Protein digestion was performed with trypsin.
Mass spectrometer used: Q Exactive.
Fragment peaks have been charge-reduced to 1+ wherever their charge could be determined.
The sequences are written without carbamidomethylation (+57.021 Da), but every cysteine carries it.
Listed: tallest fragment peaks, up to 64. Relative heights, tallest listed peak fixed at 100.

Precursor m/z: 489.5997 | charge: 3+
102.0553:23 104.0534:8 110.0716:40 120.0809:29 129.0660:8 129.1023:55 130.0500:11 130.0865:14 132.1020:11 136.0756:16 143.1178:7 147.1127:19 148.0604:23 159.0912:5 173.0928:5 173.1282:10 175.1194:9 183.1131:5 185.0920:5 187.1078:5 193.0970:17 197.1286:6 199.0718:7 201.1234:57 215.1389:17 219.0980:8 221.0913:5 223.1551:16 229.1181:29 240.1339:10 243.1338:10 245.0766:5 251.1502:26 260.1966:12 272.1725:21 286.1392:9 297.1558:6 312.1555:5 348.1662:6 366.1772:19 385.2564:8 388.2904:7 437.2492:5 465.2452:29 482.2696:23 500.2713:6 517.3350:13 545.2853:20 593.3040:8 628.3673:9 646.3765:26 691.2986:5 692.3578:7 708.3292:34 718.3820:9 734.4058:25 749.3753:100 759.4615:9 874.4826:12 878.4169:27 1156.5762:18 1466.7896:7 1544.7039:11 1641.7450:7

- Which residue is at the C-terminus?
  Lysine, K.

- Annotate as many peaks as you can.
  129.1023: y1-H2O, 110.0716: immonium H, 708.3292: b6, 465.2452: b4, 646.3765: y5, 251.1502: b2, 102.0553: immonium E, 147.1127: y1, 366.1772: b3, 223.1551: a2, 130.0865: y1-NH3, 517.3350: y4, 874.4826: y7, 260.1966: y2, 628.3673: y5-H2O, 759.4615: y6, 593.3040: b5, 1466.7896: parent, 388.2904: y3, 348.1662: b3-H2O, 297.1558: b5²⁺, 500.2713: internal LEEK, 437.2492: a4, 691.2986: b6-NH3

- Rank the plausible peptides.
  HIDVQDLEEKLK
Confidence in the match: 99%